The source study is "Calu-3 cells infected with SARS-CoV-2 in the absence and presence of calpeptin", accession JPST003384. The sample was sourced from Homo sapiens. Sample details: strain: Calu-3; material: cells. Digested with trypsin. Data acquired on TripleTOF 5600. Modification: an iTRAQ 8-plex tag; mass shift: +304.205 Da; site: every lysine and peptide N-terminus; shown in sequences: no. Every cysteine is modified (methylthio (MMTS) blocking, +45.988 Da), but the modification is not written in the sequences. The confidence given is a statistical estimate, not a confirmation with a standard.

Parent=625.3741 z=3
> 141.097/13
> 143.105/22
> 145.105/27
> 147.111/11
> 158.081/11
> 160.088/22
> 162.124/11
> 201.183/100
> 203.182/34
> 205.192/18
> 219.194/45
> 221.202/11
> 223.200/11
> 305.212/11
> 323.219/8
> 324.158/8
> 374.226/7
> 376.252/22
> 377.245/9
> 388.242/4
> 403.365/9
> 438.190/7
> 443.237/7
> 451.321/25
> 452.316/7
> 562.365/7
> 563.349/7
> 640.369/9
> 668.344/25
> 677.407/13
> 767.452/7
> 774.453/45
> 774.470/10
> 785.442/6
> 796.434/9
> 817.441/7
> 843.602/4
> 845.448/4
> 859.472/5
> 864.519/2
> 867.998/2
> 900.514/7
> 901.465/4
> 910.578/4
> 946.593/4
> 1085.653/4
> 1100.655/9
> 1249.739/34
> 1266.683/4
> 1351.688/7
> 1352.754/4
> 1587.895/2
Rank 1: AYEKPPEK
Assignment confidence: high, 95%
Alternative assignments: nothing close
Explained intensity: 17%
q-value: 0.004
Order not fixed by the main ion series: Y2-E3, P6-E7
Fragment assignments: whole tag = 305.212, b1 = 376.252, y1 = 451.321, a3 = 640.369, b3 = 668.344, y3 = 677.407, y4 = 774.470, b4 = 1100.655